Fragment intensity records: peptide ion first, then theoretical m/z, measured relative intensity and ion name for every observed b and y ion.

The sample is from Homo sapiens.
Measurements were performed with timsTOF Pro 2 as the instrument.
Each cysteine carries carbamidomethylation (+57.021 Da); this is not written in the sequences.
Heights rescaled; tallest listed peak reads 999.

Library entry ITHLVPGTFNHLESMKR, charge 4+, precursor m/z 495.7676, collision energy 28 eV
x=331.205; height=166; id=b6++
x=352.198; height=945; id=b3
x=382.210; height=253; id=y6++
x=434.254; height=634; id=y3
x=450.740; height=244; id=y7++
x=465.282; height=819; id=b4
x=507.761; height=307; id=y8++
x=521.286; height=999; id=y4
x=564.350; height=112; id=b5
x=581.295; height=219; id=y9++
x=609.325; height=54; id=b11++
x=631.819; height=107; id=y10++
x=650.329; height=380; id=y5
x=660.330; height=404; id=y11++
x=708.856; height=253; id=y12++
x=763.413; height=273; id=y6
x=883.462; height=127; id=y15++
x=900.472; height=210; id=y7
x=1161.583; height=239; id=y9
x=1262.631; height=141; id=y10
x=1319.652; height=102; id=y11

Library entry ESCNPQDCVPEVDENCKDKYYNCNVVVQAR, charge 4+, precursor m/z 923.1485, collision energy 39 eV
x=473.283; height=247; id=y4
x=491.155; height=99; id=b4
x=572.352; height=999; id=y5
x=588.208; height=465; id=b5
x=671.420; height=554; id=y6
x=785.463; height=356; id=y7
x=1059.536; height=99; id=y9
x=1138.015; height=959; id=y18++
x=1300.597; height=860; id=y21++
x=1430.147; height=910; id=y23++

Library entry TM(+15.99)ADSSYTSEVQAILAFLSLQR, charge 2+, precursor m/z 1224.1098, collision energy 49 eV
x=303.178; height=132; id=y2
x=435.154; height=259; id=b4
x=503.294; height=999; id=y4
x=522.186; height=45; id=b5
x=609.218; height=204; id=b6
x=616.378; height=227; id=y5
x=763.446; height=182; id=y6
x=772.282; height=227; id=b7
x=834.483; height=277; id=y7
x=873.329; height=104; id=b8
x=947.567; height=232; id=y8
x=1060.651; height=118; id=y9
x=1089.404; height=100; id=b10
x=1131.688; height=413; id=y10
x=1188.473; height=164; id=b11
x=1259.747; height=95; id=y11
x=1358.815; height=182; id=y12
x=1487.858; height=123; id=y13
x=1500.652; height=318; id=b14
x=1574.890; height=104; id=y14
x=1613.736; height=177; id=b15
x=1675.938; height=50; id=y15
x=1684.773; height=50; id=b16

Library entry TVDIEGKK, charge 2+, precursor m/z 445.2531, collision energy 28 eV
x=201.123; height=231; id=b2
x=332.229; height=328; id=y3
x=461.272; height=500; id=y4
x=574.356; height=418; id=y5
x=689.383; height=999; id=y6
x=788.451; height=179; id=y7

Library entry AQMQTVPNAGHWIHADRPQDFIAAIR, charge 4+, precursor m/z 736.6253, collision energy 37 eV
x=331.143; height=395; id=b3
x=560.250; height=888; id=b5
x=593.838; height=789; id=y10++
x=686.870; height=481; id=y12++
x=690.430; height=123; id=y6
x=755.400; height=789; id=y13++
x=811.942; height=493; id=y14++
x=879.412; height=271; id=b16++
x=904.981; height=579; id=y15++
x=933.515; height=284; id=y8
x=973.511; height=370; id=y16++
x=1002.022; height=160; id=y17++
x=1005.989; height=345; id=b18++
x=1037.540; height=999; id=y18++
x=1094.562; height=518; id=y19++
x=1143.088; height=752; id=y20++
x=1243.146; height=579; id=y22++

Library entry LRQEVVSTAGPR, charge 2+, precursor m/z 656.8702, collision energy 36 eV
x=329.193; height=291; id=y3
x=400.230; height=291; id=y4
x=501.278; height=316; id=y5
x=527.294; height=164; id=b4
x=588.310; height=126; id=y6
x=626.362; height=430; id=b5
x=687.378; height=658; id=y7
x=786.447; height=126; id=y8
x=812.462; height=278; id=b7
x=913.510; height=367; id=b8
x=915.489; height=999; id=y9
x=984.547; height=898; id=b9
x=1041.569; height=291; id=b10
x=1043.548; height=557; id=y10
x=1138.621; height=316; id=b11

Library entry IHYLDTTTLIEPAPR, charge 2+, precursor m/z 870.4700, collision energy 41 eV
x=251.150; height=999; id=b2
x=414.214; height=523; id=b3
x=440.262; height=476; id=y4
x=527.298; height=779; id=b4
x=642.325; height=953; id=b5
x=795.472; height=244; id=y7
x=896.520; height=267; id=y8
x=945.468; height=360; id=b8
x=1058.552; height=534; id=b9
x=1098.615; height=279; id=y10
x=1213.642; height=128; id=y11
x=1326.726; height=128; id=y12
x=1489.790; height=372; id=y13